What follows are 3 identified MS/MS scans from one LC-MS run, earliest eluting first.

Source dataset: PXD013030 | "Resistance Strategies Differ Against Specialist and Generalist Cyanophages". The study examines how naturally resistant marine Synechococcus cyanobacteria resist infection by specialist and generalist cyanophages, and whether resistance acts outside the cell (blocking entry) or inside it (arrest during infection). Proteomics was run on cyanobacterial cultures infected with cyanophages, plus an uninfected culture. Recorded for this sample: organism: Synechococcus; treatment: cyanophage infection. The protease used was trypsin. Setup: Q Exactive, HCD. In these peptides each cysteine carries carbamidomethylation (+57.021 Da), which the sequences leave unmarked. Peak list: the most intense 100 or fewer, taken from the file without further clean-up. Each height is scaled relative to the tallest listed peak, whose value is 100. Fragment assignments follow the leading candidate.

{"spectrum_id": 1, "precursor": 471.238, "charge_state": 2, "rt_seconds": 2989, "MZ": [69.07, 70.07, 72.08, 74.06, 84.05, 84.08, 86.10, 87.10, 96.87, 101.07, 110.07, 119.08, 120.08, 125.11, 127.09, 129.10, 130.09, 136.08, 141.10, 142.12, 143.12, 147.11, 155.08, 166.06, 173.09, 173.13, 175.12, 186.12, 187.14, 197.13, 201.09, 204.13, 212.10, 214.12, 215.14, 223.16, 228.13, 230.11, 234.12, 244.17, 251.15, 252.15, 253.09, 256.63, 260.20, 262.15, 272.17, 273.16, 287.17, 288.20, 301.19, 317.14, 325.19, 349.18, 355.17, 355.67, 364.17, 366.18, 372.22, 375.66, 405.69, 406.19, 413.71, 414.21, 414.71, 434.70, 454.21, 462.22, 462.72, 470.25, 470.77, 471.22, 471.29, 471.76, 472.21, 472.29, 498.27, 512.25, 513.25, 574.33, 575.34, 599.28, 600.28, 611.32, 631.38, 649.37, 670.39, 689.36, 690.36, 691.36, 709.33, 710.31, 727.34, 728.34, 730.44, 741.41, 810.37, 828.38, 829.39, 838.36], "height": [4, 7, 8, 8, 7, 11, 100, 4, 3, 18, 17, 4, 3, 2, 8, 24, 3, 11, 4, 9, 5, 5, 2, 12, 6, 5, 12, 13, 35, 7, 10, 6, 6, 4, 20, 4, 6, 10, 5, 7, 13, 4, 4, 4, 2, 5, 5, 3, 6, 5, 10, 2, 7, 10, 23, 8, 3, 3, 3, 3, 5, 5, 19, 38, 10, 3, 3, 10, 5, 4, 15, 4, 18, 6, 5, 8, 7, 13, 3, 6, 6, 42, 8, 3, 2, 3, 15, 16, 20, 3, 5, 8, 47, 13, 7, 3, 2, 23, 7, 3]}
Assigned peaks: 175.12 is y1 +R | 262.15 is y2 +S | 349.18 is y3 +S | 512.25 is y4 +Y | 256.63 is y4++ | 599.28 is y5 +S | 727.34 is y6 +Q | 364.17 is y6++ | 828.38 is y7 +T | 215.14 is b2 +IT | 709.33 is y6-H2O | 710.31 is y6-NH3 | 355.17 is y6-H2O++ | 810.37 is y7-H2O | 405.69 is y7-H2O++ | 406.19 is y7-NH3++ | 197.13 is b2-H2O | 325.19 is b3-H2O | 187.14 is a2 | 212.10 is internal TQ-H2O | 230.11 is internal TQ | 317.14 is internal TQS | 74.06 is immonium T | 84.05 is immonium Q-NH3 | 86.10 is immonium L/I | 101.07 is immonium Q | 136.08 is immonium Y | 87.10 is immonium L/I M+1 | 355.67 is y6-H2O++ M+1 | 513.25 is y4 M+1 | 600.28 is y5 M+1 | 728.34 is y6 M+1 | 829.39 is y7 M+1
ID: ITQSYSSR
Conf.: firm
Alternative assignments: nothing close
Calculated monoisotopic mass: 940.4614 Da
Order not fixed by the main ion series: none

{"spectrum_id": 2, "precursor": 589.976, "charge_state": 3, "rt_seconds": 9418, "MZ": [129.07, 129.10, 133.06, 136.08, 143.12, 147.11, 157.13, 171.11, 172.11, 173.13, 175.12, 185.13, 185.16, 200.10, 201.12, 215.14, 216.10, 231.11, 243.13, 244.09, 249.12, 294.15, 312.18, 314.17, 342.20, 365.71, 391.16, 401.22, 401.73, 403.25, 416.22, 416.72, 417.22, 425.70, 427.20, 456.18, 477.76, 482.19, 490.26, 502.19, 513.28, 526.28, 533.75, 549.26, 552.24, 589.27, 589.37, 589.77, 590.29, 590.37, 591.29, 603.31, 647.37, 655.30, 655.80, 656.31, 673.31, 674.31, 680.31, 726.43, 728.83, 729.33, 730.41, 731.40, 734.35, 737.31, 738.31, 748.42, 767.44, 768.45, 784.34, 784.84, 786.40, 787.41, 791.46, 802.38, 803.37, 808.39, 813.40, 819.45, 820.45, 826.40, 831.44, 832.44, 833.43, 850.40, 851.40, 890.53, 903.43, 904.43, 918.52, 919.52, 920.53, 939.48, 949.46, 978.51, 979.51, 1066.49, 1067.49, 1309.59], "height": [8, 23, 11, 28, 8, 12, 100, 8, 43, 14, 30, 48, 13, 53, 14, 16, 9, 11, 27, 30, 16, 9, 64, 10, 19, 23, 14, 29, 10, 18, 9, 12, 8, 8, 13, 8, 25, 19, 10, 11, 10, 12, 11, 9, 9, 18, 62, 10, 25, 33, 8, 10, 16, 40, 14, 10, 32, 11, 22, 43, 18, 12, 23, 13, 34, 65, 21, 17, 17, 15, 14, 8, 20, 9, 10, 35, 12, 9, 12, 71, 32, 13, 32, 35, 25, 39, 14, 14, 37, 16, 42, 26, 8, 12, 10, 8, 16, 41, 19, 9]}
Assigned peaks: 147.11 is y1 +K | 294.15 is y2 +M[+15.9949] | 552.24 is y4 +EE | 737.31 is y6 +GQ | 850.40 is y7 +I | 425.70 is y7++ | 949.46 is y8 +V | 403.25 is b3 +RVF | 647.37 is b5 +PF | 748.42 is b6 +T | 819.45 is b7 +A | 918.52 is b8 +V | 129.10 is y1-H2O | 673.31 is y6-CH4SO | 786.40 is y7-CH4SO | 730.41 is b6-H2O | 365.71 is b6-H2O++ | 401.22 is b7-H2O++ | 791.46 is a7 | 890.53 is a8 | 674.31 is y6-CH4SO M+1 | 731.40 is b6-H2O M+1 | 738.31 is y6 M+1 | 820.45 is b7 M+1 | 851.40 is y7 M+1 | 919.52 is b8 M+1 | 920.53 is b8 M+2
ID: RVFPFTAVIGQEEM[+15.9949]K
Conf.: firm
Alternative assignments: nothing close
Calculated monoisotopic mass: 1766.9025 Da
Order not fixed by the main ion series: R1-F3, P4-F5, G10-Q11

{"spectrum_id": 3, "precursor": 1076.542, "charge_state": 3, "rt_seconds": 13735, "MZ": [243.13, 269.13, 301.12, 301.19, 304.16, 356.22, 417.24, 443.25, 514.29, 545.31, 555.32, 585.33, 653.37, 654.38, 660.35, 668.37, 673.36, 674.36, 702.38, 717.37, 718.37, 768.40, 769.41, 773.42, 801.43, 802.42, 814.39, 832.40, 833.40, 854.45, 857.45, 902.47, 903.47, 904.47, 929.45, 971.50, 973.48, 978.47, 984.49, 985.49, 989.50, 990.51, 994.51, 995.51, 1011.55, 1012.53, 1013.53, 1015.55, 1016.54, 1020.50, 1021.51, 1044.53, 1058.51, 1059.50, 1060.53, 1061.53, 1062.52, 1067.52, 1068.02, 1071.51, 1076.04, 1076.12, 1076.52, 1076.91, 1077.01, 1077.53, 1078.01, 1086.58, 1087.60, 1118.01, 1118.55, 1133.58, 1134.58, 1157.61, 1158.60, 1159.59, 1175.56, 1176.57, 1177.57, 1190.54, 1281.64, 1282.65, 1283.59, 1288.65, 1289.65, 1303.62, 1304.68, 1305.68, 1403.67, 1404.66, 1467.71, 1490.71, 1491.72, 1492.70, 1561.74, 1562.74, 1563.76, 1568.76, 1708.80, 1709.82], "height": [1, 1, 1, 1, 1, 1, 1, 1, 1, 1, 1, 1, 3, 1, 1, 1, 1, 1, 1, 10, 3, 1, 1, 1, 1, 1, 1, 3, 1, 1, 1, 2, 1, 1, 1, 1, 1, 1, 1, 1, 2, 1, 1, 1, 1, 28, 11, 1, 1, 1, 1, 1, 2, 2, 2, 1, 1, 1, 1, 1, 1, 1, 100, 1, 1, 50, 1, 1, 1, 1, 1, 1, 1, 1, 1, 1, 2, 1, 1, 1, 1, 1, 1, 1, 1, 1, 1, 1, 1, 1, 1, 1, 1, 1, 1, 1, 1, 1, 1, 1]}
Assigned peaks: 304.16 is y2 +ER | 417.24 is y3 +L | 545.31 is y4 +Q | 673.36 is y5 +Q | 801.43 is y6 +Q | 989.50 is y8 +ST | 1060.53 is y9 +A | 1175.56 is y10 +D | 1288.65 is y11 +L | 1403.67 is y12 +D | 1490.71 is y13 +S | 1561.74 is y14 +A | 1708.80 is y15 +F | 1071.51 is y19++ | 243.13 is b2 +LE | 356.22 is b3 +L | 555.32 is b5 +AQ | 702.38 is b6 +F | 773.42 is b7 +A | 902.47 is b8 +E | 1015.55 is b9 +L | 1086.58 is b10 +A | 1157.61 is b11 +A | 1304.68 is b12 +F | 971.50 is y8-H2O | 1062.52 is y19-H2O++ | 674.36 is y5 M+1 | 903.47 is b8 M+1 | 904.47 is b8 M+2 | 990.51 is y8 M+1 | 1061.53 is y9 M+1 | 1176.57 is y10 M+1 | 1177.57 is y10 M+2 | 1289.65 is y11 M+1 | 1305.68 is b12 M+1 | 1491.72 is y13 M+1 | 1562.74 is y14 M+1
ID: LELAQFAELAAFSQFASDLDASTQQQLER
Conf.: good
Alternative assignments: nothing close
Calculated monoisotopic mass: 3226.5782 Da
Order not fixed by the main ion series: L1-E2, A4-Q5, S13-Q14, S22-T23, E28-R29